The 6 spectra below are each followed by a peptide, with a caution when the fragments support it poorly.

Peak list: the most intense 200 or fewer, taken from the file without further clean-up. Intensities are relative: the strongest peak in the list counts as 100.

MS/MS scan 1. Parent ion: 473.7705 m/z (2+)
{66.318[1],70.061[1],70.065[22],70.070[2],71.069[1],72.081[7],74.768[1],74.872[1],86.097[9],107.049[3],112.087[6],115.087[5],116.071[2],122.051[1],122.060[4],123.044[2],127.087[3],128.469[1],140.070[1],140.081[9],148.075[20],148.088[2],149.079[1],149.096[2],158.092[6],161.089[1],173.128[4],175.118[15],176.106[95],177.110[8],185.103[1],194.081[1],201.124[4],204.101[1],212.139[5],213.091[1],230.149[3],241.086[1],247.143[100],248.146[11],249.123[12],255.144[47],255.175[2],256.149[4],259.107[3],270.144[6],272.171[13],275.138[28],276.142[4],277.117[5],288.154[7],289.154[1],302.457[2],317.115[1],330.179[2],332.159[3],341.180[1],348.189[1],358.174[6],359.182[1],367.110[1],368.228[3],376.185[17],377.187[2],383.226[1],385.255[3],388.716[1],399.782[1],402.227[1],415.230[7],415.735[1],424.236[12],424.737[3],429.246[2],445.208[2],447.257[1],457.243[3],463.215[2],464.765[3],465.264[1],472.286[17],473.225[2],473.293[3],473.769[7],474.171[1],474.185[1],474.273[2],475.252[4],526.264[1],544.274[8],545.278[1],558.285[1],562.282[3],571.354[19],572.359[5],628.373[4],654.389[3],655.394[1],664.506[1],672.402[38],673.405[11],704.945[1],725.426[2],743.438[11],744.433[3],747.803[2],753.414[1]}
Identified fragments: none
Best hit: not identified

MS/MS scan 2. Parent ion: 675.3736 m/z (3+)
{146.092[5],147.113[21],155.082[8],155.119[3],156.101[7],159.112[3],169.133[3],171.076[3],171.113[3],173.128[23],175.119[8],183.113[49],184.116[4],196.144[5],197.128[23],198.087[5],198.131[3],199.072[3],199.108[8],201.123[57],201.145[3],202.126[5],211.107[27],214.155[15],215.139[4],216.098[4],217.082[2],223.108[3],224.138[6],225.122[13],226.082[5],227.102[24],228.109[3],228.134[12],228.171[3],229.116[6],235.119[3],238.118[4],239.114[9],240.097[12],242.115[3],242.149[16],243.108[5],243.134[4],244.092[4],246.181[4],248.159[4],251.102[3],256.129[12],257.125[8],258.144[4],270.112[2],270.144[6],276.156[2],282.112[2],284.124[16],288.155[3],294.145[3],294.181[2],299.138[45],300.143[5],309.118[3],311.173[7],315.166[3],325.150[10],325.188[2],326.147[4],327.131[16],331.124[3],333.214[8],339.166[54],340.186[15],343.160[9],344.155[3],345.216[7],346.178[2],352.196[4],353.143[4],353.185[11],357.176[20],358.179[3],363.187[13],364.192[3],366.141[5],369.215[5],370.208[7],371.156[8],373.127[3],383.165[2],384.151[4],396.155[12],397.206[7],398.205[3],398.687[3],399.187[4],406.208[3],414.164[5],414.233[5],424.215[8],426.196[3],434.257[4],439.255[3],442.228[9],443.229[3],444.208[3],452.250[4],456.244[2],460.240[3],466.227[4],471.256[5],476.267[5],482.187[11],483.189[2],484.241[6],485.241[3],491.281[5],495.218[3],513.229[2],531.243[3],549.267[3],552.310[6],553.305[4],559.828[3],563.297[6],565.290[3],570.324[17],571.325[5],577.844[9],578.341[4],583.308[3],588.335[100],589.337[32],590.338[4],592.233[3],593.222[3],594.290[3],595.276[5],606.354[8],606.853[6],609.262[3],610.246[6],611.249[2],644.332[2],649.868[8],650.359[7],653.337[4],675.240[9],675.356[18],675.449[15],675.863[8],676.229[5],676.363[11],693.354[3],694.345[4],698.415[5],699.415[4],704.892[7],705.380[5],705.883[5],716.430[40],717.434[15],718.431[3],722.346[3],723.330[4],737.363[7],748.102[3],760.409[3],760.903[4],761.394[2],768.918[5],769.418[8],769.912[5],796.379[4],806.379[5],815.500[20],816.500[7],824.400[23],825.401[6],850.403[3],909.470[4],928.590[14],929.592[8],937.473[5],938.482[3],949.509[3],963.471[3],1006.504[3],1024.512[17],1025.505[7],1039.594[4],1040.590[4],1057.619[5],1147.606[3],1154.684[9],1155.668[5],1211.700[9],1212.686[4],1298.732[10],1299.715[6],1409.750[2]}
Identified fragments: none
Best hit: no reliable match

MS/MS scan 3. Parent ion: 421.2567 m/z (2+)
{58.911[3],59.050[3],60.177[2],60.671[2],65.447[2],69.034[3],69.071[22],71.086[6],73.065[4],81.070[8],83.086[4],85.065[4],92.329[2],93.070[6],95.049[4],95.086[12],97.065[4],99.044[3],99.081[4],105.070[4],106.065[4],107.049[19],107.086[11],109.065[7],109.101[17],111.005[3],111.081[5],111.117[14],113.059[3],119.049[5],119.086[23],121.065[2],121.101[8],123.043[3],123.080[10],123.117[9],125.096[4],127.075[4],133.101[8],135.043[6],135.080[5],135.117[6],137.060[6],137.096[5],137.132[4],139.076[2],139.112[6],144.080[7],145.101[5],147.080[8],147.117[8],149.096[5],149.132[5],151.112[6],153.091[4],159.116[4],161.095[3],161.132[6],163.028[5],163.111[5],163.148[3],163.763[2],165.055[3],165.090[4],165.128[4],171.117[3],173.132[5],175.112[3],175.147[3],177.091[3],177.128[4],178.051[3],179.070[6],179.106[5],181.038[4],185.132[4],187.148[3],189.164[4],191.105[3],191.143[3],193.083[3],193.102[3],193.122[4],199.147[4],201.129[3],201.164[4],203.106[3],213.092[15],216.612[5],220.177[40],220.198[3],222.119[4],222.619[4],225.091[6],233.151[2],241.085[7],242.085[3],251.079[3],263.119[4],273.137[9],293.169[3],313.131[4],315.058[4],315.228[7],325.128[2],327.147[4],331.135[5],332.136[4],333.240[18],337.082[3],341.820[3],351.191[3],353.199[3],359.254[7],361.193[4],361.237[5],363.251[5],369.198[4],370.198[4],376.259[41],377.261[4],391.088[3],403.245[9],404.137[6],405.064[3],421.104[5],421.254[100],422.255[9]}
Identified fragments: none
Best hit: not identified

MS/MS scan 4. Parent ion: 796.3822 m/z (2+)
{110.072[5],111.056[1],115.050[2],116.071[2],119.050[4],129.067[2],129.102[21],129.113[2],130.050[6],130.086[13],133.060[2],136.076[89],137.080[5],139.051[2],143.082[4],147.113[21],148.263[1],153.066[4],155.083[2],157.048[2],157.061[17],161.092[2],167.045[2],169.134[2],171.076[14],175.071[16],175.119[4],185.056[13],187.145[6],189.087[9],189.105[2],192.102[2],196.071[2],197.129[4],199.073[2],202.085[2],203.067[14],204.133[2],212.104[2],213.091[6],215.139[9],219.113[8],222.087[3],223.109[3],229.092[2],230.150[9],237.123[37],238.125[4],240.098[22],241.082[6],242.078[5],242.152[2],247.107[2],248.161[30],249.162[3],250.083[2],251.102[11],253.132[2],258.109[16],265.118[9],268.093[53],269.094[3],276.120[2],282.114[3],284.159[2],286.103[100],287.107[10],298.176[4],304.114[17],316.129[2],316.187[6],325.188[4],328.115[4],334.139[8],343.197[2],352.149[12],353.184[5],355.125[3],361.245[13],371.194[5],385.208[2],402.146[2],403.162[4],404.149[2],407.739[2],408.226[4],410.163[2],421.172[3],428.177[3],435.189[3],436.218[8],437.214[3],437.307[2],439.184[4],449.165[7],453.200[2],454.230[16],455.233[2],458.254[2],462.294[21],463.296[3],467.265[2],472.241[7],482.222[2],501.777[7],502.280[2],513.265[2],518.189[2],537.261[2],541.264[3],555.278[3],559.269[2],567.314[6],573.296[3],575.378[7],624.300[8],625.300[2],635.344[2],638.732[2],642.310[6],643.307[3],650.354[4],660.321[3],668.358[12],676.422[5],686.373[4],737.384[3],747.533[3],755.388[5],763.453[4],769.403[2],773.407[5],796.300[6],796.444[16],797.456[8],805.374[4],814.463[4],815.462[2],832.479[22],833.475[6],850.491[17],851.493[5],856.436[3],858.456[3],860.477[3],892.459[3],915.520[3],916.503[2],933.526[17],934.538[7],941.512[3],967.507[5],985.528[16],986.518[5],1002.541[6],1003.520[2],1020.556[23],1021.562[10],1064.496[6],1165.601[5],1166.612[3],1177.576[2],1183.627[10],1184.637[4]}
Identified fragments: none
Best hit: no confident match

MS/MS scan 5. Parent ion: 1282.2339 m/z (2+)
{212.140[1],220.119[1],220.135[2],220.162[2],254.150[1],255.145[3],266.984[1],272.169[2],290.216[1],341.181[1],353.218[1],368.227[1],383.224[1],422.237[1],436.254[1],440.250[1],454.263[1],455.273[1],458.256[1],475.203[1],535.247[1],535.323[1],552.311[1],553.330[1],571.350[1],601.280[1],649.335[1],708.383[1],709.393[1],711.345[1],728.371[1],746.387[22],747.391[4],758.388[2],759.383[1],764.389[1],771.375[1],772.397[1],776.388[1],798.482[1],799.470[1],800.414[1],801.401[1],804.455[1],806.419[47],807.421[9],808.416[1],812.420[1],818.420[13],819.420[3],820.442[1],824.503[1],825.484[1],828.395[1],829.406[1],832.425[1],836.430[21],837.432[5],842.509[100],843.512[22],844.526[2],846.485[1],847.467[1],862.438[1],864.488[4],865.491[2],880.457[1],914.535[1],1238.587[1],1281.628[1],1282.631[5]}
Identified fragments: none
Best hit: not identified

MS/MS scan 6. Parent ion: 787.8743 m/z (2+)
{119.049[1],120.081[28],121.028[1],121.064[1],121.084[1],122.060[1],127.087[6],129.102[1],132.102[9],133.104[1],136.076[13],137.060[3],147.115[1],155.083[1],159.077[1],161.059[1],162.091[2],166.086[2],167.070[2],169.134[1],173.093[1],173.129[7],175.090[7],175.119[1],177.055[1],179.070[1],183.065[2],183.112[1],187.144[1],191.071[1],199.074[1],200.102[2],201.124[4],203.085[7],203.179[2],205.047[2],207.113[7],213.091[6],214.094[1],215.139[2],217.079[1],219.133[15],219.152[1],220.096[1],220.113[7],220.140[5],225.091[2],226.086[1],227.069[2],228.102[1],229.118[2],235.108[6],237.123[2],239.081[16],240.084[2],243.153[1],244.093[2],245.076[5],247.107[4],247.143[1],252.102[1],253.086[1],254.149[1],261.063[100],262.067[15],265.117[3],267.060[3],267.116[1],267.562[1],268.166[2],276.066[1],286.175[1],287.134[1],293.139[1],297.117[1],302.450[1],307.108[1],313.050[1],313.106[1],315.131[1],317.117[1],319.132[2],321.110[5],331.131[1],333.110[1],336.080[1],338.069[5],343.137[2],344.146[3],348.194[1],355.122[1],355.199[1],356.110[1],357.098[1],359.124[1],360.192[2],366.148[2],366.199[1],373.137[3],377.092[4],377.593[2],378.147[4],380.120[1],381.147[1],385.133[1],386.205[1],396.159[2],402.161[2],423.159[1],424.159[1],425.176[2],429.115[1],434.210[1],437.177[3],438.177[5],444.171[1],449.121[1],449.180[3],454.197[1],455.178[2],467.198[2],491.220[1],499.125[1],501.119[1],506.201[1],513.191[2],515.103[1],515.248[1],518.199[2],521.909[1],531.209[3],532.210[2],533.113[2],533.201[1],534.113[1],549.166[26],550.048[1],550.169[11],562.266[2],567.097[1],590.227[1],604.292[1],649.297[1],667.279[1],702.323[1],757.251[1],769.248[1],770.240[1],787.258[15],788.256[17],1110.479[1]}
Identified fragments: none
Best hit: no confident match

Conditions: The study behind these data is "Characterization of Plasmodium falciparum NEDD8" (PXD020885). The specimen is from Saccharomyces cerevisiae. Conditions of this sample: strain: BY4741; material: anti-HA immunoprecipitate of cell lysate; genotype: rub1 deletion expressing HA-tagged P. falciparum NEDD8; treatment: anti-HA immunoprecipitation; medium: YPD; extract: in-gel tryptic digest. Protease used: trypsin. Peptides were fragmented with HCD and the spectra were recorded on Q Exactive HF.